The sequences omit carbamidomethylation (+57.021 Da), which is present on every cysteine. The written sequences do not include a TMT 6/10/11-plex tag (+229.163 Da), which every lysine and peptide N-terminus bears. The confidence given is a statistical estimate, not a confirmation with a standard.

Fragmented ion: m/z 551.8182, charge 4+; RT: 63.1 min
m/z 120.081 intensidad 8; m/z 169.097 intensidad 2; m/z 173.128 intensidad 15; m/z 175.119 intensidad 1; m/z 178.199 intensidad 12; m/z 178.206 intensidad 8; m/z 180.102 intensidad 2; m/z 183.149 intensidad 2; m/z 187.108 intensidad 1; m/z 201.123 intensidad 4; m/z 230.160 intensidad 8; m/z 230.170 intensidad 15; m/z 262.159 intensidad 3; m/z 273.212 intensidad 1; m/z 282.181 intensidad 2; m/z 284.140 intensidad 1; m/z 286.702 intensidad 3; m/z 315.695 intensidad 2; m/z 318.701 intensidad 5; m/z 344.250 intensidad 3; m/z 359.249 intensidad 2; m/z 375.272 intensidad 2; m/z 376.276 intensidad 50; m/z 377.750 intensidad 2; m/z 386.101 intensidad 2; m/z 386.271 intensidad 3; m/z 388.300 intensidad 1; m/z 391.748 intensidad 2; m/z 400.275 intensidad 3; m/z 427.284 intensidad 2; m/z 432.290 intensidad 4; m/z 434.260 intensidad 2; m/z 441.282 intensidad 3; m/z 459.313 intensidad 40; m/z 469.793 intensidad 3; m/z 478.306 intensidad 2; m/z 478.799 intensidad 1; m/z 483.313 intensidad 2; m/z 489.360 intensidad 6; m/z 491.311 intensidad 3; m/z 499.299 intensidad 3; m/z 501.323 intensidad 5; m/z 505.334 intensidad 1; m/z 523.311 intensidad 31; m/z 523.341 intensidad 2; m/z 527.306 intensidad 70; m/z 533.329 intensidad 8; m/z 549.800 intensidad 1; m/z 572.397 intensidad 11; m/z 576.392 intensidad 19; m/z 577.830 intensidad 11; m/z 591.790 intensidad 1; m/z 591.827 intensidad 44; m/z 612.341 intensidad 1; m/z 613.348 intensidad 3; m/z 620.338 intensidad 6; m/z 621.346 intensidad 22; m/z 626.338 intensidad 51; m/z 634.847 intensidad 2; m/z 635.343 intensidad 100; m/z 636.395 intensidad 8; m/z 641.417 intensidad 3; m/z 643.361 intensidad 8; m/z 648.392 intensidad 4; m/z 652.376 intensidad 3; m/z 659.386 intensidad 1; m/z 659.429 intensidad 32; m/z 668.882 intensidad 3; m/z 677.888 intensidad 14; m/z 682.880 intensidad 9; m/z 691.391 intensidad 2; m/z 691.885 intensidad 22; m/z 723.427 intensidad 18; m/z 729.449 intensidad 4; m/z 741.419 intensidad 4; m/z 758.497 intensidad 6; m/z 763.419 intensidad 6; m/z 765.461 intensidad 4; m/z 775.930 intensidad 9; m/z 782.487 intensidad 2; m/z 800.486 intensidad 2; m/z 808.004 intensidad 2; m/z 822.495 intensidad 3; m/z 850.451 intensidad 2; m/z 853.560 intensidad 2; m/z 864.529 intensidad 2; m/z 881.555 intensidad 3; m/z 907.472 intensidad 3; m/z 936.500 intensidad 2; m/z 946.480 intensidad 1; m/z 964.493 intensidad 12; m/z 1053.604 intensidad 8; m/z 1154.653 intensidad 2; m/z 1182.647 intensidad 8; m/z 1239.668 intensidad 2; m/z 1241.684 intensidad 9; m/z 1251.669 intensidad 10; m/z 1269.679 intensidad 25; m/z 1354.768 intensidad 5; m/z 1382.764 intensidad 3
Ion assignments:
| m/z | ion |
|---|---|
| 376.276 | y1 |
| 523.311 | y2 |
| 262.159 | y2++ |
| 636.395 | y3 |
| 318.701 | y3++ |
| 723.427 | y4 |
| 822.495 | y5 |
| 386.271 | b1 |
| 782.487 | b4 |
| 391.748 | b4++ |
| 881.555 | b5 |
| 441.282 | b5++ |
| 469.793 | b6++ |
| 1053.604 | b7 |
| 527.306 | b7++ |
| 1182.647 | b8 |
| 591.827 | b8++ |
| 1269.679 | b9 |
| 635.343 | b9++ |
| 1382.764 | b10 |
| 691.885 | b10++ |
| 741.419 | b11++ |
| 359.249 | y1-NH3 |
| 459.313 | y2-CH4SO |
| 230.160 | y2-CH4SO++ |
| 572.397 | y3-CH4SO |
| 286.702 | y3-CH4SO++ |
| 659.429 | y4-CH4SO |
| 758.497 | y5-CH4SO |
| 652.376 | b3-NH3 |
| 765.461 | b4-NH3 |
| 864.529 | b5-NH3 |
| 1251.669 | b9-H2O |
| 626.338 | b9-H2O++ |
| 682.880 | b10-H2O++ |
| 775.930 | b12-H2O++ |
| 853.560 | a5 |
| 1154.653 | a8 |
| 1241.684 | a9 |
| 1354.768 | a10 |
| 169.097 | int. VS-H2O |
| 173.128 | int. SI-CO |
| 187.108 | int. VS |
| 201.123 | int. SI |
| 284.140 | int. PW |
| 230.170 | whole tag |
Possible identities:
- RPWIVGDESIVSLM[+15.9949]K, very high, 99%
Formula: C94[13C]8H168N22[15N]2O27S
Explained intensity: 74%
Backbone bonds with an ion: 12 of 14
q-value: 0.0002
Protein match: Kynureninase (Kynu, Q9CXF0)
Location: 107-121
Taxon: Mus musculus
Precursor neutral mass: 2203.244 Da
Looks chimeric with: GITFDSGGISIK [z=3] - b2 400.275, y2 489.360, b3 501.323, y3 576.392, b4 648.392, b5 763.419, b6 850.451, b7 907.472, b8 964.493

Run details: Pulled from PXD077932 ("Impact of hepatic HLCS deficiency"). Sampled organism(s): Mus musculus. Sample details: run type: fraction series; material: liver; genotype: Hlcs floxed; time: 24 h fasted; tmt mix: eGFP-injected control and iCre-injected Hlcs liver knockout; fraction: 11. The peptides result from digestion with trypsin. Recorded with HCD fragmentation (instrument: Orbitrap Fusion Lumos).